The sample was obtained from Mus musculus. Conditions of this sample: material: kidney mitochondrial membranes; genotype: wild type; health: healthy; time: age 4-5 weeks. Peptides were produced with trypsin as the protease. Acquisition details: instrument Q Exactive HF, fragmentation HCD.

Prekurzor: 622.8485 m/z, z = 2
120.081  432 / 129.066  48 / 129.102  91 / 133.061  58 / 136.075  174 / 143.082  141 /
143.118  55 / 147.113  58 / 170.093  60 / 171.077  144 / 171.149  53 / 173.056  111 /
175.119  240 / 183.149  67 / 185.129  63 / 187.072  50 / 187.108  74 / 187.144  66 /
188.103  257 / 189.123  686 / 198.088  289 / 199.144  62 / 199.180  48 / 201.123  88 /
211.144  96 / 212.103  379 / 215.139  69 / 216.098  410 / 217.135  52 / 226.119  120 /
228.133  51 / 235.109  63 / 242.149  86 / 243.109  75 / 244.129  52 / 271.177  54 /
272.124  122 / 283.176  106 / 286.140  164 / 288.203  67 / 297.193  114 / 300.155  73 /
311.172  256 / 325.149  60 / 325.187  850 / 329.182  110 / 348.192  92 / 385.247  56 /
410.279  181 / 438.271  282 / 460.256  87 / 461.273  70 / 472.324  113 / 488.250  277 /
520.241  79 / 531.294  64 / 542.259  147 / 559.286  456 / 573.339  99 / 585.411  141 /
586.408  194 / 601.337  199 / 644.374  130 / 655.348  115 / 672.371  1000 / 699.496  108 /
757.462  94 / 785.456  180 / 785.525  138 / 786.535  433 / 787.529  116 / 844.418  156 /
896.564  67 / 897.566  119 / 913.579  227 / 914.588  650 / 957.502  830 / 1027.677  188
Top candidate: IPNIYAIGDVVA 0.99
Elemental formula: C58H93N13O17
Monoisotopic mass: 1243.6812 Da
Mass error: +1.0 ppm
Matched intensity: 46%
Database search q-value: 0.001
Source protein: Dihydrolipoyl dehydrogenase, mitochondrial (Dld, O08749)
Taxon: Mus musculus
Neutral mass: 1243.682 Da
Peptide ends: one end was not made by the enzyme
Order taken from the database: I1-P2, G8-D9, V11-A12
What each peak is:
136.075: immonium Y
183.149: a2
189.123: y2
211.144: b2
242.149: int(AIG)
272.124: int(GDV)
286.140: int(IGD)
297.193: a3
325.187: b3
348.192: int(IYA)
410.279: a4
438.271: b4
461.273: int(IYAI)
488.250: int(PNIY)
559.286: int(PNIYA)
573.339: a5
601.337: b5
644.374: a6
655.348: b6-NH3
672.371: b6
757.462: a7
785.456: b7
957.502: b9